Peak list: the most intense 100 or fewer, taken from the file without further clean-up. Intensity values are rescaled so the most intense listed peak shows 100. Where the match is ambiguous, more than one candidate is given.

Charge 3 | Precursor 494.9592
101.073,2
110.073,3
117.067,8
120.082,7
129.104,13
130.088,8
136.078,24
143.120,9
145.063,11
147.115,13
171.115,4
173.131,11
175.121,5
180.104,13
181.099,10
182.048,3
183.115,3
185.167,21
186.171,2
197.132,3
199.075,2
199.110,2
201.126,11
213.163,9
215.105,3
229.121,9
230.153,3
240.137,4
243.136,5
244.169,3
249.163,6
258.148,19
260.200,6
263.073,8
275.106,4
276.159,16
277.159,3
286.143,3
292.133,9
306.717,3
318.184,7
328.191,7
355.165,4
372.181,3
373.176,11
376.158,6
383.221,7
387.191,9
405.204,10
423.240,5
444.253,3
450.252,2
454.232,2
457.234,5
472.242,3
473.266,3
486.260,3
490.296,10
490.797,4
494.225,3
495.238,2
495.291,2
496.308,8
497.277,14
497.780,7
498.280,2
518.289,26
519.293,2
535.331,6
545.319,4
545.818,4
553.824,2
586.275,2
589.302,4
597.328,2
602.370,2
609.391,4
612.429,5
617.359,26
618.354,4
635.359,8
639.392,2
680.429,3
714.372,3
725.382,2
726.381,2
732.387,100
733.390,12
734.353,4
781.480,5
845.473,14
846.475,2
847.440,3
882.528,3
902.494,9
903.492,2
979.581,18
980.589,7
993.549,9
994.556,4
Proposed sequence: VIYQPTTAIIAHR (confidence 0.99)
Modifications: none
Calculated monoisotopic mass: 1481.8354 Da
Mass error: +13.7 ppm
Cleavages seen: 8 of 12
Protein: Glycerophosphodiester phosphodiesterase (RAK27_02135, A0AAW9JXP5)
Neutral mass: 1481.856 Da
Residues the ladder does not order: V1-I2, Y3-Q4, A11-H12
Matched peaks: y_1 at 175.121, y_3 at 383.221, y_5 at 609.391, y_6 at 680.429, y_7 at 781.480, y_8 at 882.528, y_9 at 979.581, y_9(2+) at 490.296, b_2 at 213.163, y_10-18(2+) at 545.319, a_2 at 185.167, Imm-Q at 101.073, Imm-H at 110.073, Imm-Y at 136.078, a_2 isotope at 186.171, y_9(2+) isotope at 490.797, y_10-18(2+) isotope at 545.818, y_9 isotope at 980.589

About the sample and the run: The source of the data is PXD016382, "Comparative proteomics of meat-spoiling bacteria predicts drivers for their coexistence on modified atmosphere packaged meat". Recorded for this sample: material: bacterial cells; medium: meat simulation medium; time: exponential growth phase. Proteolysis was carried out with trypsin. MS instrument: Q Exactive HF-X | fragmentation: HCD.